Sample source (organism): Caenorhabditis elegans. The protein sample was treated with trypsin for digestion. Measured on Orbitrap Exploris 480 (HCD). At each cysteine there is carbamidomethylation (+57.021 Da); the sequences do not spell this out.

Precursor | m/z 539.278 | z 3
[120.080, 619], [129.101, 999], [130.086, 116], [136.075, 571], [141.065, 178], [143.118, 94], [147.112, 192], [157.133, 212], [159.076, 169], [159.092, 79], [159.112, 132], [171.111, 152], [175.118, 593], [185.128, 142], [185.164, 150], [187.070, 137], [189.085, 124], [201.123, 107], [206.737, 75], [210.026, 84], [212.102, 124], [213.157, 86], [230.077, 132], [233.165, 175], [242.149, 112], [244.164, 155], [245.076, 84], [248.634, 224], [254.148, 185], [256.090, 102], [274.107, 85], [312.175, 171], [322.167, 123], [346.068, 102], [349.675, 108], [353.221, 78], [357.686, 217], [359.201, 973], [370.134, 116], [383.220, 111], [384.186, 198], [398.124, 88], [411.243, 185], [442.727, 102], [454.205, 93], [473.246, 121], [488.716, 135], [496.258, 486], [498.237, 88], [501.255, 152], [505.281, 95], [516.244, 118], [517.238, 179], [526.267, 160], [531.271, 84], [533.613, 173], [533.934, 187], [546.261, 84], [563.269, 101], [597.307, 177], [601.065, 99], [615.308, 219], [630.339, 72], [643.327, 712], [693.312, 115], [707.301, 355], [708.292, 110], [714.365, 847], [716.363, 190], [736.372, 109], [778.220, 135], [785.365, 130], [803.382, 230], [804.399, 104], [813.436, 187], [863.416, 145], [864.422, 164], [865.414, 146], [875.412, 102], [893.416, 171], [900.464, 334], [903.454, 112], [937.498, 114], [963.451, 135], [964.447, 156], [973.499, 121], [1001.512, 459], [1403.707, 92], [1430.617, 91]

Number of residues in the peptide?
15 residues long.

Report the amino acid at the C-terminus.
R = arginine.

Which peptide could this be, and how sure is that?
{"KNDSAVTSVAFHPSR": 0.99}

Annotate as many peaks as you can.
175.118,y1
359.201,y3
496.258,y4
248.634,y4++
643.327,y5
322.167,y5++
714.365,y6
357.686,y6++
813.436,y7
900.464,y8
1001.512,y9
501.255,y9++
516.244,b5
615.308,b6
716.363,b7
803.382,b8
973.499,b10
349.675,b7-H2O++
785.365,b8-H2O
442.727,b9-H2O++
141.065,int. SA-H2O
143.118,int. AV-CO
159.076,int. SA
171.111,int. AV
189.085,int. TS
201.123,int. VT
230.077,int. ND
120.080,imm. F

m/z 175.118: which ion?
The ion observed at m/z 175.118 is y1. It represents the last residue (R), charge 1+.

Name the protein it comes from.
Striatin N-terminal domain-containing protein (cash-1, A0A486WY88), residues 647 to 661.

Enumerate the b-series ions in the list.
b5, b6, b7, b8 and b10.